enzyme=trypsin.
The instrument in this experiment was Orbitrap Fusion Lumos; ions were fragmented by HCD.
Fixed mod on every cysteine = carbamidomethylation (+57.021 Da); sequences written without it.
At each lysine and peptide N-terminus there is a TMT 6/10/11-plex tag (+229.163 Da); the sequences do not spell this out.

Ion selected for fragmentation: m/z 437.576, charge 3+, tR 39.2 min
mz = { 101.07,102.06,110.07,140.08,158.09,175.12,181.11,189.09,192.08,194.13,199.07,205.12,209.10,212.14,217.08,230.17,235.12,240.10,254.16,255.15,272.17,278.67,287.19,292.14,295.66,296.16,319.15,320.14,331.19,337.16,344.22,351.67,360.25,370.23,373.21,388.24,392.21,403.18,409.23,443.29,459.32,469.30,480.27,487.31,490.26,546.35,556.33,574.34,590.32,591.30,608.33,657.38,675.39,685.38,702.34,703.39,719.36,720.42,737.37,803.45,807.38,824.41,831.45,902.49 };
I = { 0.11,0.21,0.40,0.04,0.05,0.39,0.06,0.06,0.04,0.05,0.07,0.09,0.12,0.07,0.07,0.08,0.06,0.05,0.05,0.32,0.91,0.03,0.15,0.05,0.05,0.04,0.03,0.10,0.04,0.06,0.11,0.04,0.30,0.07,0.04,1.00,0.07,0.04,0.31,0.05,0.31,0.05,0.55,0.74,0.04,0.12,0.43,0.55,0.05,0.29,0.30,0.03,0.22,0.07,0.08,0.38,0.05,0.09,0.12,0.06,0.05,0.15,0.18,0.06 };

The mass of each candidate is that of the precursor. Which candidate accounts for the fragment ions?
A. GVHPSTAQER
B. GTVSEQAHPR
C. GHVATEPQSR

The answer is B.

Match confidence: secure, 99%
Identified fragments: 175.12 [y1], 272.17 [y2], 409.23 [y3], 205.12 [y3^2], 480.27 [y4], 608.33 [y5], 737.37 [y6], 824.41 [y7], 287.19 [b1], 388.24 [b2], 487.31 [b3], 574.34 [b4], 703.39 [b5], 831.45 [b6], 902.49 [b7], 158.09 [y1-NH3], 254.16 [y2-H2O], 255.15 [y2-NH3], 392.21 [y3-NH3], 591.30 [y5-NH3], 296.16 [y5-NH3^2], 719.36 [y6-H2O], 807.38 [y7-NH3], 370.23 [b2-H2O], 469.30 [b3-H2O], 556.33 [b4-H2O], 685.38 [b5-H2O], 360.25 [a2], 459.32 [a3], 546.35 [a4], 675.39 [a5], 803.45 [a6], 181.11 [int. AH-CO], 189.09 [int. SE-CO], 199.07 [int. SE-H2O], 209.10 [int. AH], 217.08 [int. SE], 235.12 [int. HP], 337.16 [int. QAH], 101.07 [immonium Q], 102.06 [immonium E], 110.07 [immonium H], 230.17 [tag ion]